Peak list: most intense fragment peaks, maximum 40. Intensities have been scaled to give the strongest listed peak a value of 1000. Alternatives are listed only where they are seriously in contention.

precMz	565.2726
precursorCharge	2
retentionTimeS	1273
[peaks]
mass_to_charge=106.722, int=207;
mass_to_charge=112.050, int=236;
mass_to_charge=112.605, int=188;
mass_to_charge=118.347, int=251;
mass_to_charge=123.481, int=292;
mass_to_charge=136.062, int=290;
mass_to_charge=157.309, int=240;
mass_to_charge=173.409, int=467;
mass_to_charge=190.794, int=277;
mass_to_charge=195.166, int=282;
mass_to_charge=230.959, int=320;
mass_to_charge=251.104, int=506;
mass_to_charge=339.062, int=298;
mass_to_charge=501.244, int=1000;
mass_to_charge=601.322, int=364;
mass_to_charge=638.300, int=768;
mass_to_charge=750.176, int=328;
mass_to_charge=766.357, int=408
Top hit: SYLQHPNDR (prob. 0.99)
Modifications: none
Calculated monoisotopic mass: 1128.5312 Da
Precursor mass error: -0.5 ppm
Share of listed intensity explained: 40%
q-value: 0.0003
From protein: Menaquinol-cytochrome c reductase cytochrome c subunit (qcrC, A0A0D8FWD7)
Location: 243-251
Taxon: Ferrimicrobium acidiphilum
Measured neutral mass: 1128.531 Da
Termini: one end was not made by the enzyme
Peak labels: 251.10 is b2 | 501.24 is y4 | 638.30 is y5 | 766.36 is y6

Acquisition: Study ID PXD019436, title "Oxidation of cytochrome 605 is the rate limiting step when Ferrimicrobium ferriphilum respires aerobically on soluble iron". Sample species: Ferrimicrobium acidiphilum DSM 19497. Experimental condition: strain: DSM 19497; material: cells. The sample was digested using trypsin. Note that the data were acquired on Orbitrap Fusion with HCD fragmentation.